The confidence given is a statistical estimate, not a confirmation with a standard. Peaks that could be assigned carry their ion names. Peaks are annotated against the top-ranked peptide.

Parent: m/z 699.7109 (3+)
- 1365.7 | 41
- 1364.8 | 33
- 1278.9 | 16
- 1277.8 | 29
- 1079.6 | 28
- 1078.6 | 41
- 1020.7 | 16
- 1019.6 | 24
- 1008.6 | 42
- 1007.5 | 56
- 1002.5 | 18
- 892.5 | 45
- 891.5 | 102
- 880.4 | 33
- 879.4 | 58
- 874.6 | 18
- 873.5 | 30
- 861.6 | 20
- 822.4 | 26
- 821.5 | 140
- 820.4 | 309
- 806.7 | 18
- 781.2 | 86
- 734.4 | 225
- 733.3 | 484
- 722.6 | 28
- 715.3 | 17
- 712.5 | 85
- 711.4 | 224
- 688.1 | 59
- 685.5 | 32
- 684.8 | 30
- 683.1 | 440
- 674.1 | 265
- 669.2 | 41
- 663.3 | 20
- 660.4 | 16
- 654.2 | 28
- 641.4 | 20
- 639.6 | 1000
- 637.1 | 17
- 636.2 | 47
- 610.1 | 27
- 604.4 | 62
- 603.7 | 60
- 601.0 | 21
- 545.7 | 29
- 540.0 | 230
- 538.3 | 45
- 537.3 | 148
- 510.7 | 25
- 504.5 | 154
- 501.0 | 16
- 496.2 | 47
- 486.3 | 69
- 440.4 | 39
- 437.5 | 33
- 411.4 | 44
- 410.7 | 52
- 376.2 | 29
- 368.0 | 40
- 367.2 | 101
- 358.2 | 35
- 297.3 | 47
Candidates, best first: not identified

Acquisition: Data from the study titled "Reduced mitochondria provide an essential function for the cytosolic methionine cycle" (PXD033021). The sample was taken from Paratrimastix pyriformis. Conditions of this sample: material: cells; tmt channels: differential centrifugation subcellular fractions (LOPIT). Proteolysis was carried out with trypsin. Run on Orbitrap Fusion, fragmented with CID. Fragments were measured at unit resolution, so match them within 0.5 m/z.